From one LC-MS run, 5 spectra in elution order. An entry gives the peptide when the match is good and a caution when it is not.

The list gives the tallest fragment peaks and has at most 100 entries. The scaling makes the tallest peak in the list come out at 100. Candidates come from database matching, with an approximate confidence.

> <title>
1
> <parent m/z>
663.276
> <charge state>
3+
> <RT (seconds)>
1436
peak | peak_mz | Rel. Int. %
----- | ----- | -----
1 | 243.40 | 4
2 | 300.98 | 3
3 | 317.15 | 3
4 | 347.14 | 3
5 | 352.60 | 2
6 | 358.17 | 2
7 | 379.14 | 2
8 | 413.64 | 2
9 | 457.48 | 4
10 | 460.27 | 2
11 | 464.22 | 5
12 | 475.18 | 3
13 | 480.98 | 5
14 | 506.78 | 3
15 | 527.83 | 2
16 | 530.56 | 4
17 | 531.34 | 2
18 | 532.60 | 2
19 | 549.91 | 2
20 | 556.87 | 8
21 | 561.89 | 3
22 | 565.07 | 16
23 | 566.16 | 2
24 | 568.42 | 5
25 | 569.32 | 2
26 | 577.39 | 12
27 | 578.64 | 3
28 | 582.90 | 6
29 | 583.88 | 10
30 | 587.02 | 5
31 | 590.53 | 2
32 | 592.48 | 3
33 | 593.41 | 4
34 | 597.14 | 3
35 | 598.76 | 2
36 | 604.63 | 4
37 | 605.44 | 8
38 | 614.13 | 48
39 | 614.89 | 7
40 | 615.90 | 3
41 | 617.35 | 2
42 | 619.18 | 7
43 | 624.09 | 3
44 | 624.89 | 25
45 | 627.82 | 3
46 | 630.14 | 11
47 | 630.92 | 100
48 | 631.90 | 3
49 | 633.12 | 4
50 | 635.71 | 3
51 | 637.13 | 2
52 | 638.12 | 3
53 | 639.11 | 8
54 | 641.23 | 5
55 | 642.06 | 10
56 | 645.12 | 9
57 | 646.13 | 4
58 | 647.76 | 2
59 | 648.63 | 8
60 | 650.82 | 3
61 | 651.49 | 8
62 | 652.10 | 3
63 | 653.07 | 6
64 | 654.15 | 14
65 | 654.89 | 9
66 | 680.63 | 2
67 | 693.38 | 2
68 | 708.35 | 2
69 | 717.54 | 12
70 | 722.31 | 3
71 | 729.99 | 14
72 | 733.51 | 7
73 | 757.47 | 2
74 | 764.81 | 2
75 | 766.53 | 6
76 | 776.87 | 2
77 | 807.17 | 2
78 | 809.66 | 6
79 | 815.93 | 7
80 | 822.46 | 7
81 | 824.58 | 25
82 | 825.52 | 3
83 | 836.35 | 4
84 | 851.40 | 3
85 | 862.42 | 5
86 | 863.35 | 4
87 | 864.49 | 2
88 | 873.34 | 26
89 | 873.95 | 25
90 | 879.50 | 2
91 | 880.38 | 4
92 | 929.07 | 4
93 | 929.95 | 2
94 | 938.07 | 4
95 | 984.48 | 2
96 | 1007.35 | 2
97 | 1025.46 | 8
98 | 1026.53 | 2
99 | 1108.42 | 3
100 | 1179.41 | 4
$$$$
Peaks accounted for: 460.27 y4; 583.88 y10²⁺; 630.92 p-H3PO4³⁺; 693.38 b7; 729.99 y12²⁺; 757.47 y7
Possible identities:
  AASDGQYENQS[Phospho]PEATSPR, 0.95
Matched intensity: 19%; Cleavages seen: 5 of 17; Stretches of unproven order: A1-Q6, N9-S11, P12-A14, T15-R18

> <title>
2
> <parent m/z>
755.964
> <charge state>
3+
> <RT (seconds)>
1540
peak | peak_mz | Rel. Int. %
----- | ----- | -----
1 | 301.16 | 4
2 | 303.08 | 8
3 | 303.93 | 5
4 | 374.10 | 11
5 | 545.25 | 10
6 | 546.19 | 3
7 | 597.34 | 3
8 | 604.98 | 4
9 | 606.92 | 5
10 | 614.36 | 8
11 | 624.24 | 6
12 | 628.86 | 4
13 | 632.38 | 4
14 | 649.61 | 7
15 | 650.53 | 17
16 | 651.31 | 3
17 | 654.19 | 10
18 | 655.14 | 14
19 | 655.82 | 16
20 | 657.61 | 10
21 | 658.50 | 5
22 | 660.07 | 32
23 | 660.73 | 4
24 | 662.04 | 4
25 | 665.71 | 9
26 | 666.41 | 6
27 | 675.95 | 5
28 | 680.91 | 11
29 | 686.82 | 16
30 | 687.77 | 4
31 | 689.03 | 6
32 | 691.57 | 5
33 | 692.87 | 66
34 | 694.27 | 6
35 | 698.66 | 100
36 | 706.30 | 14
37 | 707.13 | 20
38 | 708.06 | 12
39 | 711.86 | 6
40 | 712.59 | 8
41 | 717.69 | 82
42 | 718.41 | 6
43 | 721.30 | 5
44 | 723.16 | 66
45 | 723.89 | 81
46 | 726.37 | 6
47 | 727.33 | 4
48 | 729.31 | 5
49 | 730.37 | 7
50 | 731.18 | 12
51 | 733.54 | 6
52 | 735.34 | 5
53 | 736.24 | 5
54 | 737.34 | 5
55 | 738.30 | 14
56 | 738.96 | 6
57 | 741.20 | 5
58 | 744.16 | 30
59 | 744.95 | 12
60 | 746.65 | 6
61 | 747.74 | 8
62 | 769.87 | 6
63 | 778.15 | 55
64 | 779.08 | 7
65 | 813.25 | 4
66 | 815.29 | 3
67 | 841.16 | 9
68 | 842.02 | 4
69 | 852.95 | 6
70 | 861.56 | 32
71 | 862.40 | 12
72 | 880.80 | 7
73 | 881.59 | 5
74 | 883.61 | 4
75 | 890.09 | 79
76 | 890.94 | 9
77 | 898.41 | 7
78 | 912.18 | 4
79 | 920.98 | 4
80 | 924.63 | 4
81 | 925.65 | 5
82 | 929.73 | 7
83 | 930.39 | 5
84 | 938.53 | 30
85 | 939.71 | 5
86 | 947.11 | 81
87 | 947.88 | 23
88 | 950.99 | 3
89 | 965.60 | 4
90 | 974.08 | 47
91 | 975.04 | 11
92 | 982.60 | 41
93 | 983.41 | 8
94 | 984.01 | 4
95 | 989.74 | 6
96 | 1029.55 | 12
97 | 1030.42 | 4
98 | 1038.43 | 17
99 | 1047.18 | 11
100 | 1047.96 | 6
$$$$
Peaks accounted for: 301.16 y3; 303.08 b2; 374.10 b3; 545.25 b5; 546.19 b5 isotope; 614.36 b6-H3PO4; 650.53 y13²⁺; 698.66 y21³⁺; 723.16 p-H3PO4³⁺; 744.16 b16-H3PO4²⁺; 778.15 y16²⁺; 841.16 y18-H3PO4²⁺; 861.56 y17²⁺; 890.09 y18²⁺; 947.11 y19²⁺; 982.60 y20²⁺; 1047.18 y21²⁺
Possible identities:
  [Acetyl]-MEANGS[Phospho]PGTSGSANDSQHDPGK, 0.98
Matched intensity: 39%; Cleavages seen: 8 of 21; Stretches of unproven order: P7-T9, S10-D19, P20-K22

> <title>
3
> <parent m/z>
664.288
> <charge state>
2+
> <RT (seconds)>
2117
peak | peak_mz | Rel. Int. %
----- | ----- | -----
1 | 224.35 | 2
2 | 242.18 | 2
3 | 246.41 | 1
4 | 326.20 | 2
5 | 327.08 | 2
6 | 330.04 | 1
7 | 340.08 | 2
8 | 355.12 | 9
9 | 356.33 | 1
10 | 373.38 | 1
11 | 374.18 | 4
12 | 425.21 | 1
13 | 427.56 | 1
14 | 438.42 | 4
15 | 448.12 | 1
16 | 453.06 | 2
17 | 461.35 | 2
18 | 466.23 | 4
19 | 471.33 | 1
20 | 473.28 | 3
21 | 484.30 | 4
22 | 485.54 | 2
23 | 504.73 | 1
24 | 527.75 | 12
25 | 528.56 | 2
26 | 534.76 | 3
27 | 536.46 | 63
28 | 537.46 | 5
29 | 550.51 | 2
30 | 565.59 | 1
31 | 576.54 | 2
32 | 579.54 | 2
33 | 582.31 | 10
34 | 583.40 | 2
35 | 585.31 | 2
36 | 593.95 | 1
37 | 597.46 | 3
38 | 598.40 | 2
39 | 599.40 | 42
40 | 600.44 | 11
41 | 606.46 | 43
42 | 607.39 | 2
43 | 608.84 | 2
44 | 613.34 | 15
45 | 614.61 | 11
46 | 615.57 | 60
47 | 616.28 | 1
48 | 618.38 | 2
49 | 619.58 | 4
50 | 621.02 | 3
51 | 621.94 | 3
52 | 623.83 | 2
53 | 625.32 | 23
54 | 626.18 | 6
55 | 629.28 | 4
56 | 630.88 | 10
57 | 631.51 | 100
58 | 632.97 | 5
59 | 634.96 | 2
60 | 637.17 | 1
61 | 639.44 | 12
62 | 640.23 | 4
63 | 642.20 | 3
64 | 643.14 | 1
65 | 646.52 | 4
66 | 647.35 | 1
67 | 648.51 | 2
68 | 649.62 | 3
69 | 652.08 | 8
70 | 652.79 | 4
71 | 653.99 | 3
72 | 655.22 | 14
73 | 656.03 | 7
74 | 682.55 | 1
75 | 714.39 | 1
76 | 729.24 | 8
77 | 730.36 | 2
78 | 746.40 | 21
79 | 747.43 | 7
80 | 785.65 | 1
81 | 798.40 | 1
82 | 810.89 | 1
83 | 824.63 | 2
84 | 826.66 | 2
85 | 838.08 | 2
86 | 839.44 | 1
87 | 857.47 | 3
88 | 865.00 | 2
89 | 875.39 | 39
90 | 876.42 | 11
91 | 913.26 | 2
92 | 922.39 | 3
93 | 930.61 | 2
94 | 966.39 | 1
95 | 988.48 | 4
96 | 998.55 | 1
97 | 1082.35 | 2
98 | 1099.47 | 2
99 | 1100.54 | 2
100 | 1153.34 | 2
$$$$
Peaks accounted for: 242.18 b3-H3PO4; 340.08 b3; 355.12 b4-H3PO4; 374.18 y3; 438.42 y7²⁺; 453.06 b4; 536.46 y9-H3PO4²⁺; 582.31 b5 or y5-NH3; 599.40 y5; 600.44 y5 isotope; 615.57 p-H3PO4²⁺; 655.22 p-H2O²⁺; 729.24 b6; 730.36 b6 isotope; 746.40 y6; 747.43 y6 isotope; 857.47 y7-H2O; 875.39 y7; 876.42 y7 isotope; 988.48 y8; 1153.34 b10
Possible identities:
  AST[Phospho]IEM[Oxidation]PQQAR, 0.60
  AS[Phospho]TIEM[Oxidation]PQQAR, 0.35
Same sequence; the site is what is uncertain.

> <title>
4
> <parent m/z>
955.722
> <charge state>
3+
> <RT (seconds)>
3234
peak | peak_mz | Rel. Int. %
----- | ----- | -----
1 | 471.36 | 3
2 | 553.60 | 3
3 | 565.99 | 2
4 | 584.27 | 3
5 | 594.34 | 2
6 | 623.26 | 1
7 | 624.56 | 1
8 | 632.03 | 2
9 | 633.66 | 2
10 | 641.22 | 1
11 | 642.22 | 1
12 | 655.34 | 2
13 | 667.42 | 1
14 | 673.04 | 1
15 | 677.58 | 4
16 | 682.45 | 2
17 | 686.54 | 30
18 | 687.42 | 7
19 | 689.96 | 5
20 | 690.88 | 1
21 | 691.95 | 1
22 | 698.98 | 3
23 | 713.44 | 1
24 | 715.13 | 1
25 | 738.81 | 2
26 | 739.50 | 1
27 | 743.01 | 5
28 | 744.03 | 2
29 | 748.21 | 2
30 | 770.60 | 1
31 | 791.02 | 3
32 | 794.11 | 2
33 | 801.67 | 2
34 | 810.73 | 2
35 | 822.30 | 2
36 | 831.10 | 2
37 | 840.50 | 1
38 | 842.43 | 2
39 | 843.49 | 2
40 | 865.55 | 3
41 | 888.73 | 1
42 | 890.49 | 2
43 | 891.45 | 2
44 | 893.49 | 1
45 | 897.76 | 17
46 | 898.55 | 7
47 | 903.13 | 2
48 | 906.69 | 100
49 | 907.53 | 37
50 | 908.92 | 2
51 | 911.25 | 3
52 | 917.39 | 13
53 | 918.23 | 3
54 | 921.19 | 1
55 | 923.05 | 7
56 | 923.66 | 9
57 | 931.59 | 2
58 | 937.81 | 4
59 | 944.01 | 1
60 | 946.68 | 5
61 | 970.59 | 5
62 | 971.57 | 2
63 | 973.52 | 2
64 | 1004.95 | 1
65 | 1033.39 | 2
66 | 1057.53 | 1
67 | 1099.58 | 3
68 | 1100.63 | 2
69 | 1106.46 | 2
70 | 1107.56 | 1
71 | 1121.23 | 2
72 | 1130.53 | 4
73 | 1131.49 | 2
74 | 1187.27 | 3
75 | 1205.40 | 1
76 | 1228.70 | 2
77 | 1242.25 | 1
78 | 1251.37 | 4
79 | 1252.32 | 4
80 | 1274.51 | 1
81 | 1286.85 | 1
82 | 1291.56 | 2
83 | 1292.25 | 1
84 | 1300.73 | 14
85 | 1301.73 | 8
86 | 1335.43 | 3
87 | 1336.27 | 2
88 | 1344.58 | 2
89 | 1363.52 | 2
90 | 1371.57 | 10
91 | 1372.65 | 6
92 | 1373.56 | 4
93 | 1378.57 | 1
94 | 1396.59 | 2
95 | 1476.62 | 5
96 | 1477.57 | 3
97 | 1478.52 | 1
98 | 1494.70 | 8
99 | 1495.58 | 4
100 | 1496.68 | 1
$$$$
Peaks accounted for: 686.54 y13²⁺; 698.98 b13-H3PO4²⁺; 743.01 y14²⁺; 791.02 b15-H3PO4²⁺; 865.55 y17²⁺; 1130.53 y10; 1131.49 y10 isotope; 1300.73 b24²⁺; 1371.57 y13; 1372.65 y13 isotope; 1476.62 b13-H2O; 1477.57 b13-H2O isotope; 1494.70 b13; 1495.58 b13 isotope
Possible identities:
  SRTLSQS[Phospho]S[Phospho]ESGTLPSGPPGHTM[Oxidation]EVSC[Carbamidomethyl], 0.15
  S[Phospho]RTLSQSS[Phospho]ESGTLPSGPPGHTM[Oxidation]EVSC[Carbamidomethyl], 0.10
  S[Phospho]RTLSQS[Phospho]SESGTLPSGPPGHTM[Oxidation]EVSC[Carbamidomethyl], 0.10
  SRTLS[Phospho]QSS[Phospho]ESGTLPSGPPGHTM[Oxidation]EVSC[Carbamidomethyl], 0.10
Same sequence; the site is what is uncertain.

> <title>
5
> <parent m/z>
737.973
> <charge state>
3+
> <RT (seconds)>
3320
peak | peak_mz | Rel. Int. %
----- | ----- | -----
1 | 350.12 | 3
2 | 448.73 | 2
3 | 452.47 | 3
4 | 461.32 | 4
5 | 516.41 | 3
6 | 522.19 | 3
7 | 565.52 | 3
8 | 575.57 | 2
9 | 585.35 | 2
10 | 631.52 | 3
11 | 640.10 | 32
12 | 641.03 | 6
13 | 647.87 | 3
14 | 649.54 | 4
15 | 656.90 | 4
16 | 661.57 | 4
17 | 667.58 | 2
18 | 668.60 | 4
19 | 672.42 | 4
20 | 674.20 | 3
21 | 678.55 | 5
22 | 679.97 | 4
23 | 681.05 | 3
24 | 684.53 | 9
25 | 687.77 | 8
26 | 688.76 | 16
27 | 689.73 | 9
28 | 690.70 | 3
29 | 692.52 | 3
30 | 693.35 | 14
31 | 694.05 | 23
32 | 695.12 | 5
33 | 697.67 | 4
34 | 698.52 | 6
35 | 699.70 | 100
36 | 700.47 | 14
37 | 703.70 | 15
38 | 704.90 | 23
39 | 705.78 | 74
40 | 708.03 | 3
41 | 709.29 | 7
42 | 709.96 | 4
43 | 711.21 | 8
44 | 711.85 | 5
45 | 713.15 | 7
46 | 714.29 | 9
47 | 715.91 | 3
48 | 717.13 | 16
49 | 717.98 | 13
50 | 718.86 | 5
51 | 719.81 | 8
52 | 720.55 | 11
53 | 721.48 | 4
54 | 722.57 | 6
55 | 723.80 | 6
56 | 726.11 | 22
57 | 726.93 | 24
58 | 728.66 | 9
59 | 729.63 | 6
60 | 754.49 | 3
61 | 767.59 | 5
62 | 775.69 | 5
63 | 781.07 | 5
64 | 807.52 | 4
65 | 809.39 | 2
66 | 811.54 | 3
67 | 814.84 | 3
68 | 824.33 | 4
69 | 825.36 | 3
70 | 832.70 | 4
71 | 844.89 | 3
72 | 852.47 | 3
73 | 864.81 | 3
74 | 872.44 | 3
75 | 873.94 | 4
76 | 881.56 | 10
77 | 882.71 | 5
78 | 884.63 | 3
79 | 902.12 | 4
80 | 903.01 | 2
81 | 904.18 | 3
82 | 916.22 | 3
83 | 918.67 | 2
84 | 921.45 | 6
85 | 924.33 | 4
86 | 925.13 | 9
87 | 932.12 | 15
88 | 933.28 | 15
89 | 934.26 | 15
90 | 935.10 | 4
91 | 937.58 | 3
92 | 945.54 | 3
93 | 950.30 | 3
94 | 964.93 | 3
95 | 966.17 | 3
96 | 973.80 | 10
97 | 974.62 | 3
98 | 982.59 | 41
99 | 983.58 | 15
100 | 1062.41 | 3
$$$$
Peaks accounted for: 350.12 b3; 640.10 y11²⁺; 703.70 b12²⁺; 705.78 p-H3PO4³⁺; 714.29 b6-H2O; 720.55 y6; 721.48 y6 isotope; 807.52 y7; 881.56 y15²⁺; 921.45 y8; 932.12 y16²⁺; 933.28 b9-H3PO4 or y17-H3PO4²⁺; 934.26 b8; 935.10 b8 isotope; 982.59 y17²⁺
Possible identities:
  TM[Oxidation]TTNS[Phospho]SDPFLNSGTYHSR, 0.60
  TM[Oxidation]TTNSS[Phospho]DPFLNSGTYHSR, 0.35
Same sequence; the site is what is uncertain.

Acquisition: The biological material was derived from Mus musculus. The sample: material: heart; extract: phosphopeptide enrichment (Fe-IMAC); method: LTQ Orbitrap Velos, CID ion trap MS/MS. The digesting enzyme was trypsin. Fragmentation was done with CID. Fragment masses are of low resolution, good to about 0.5 m/z.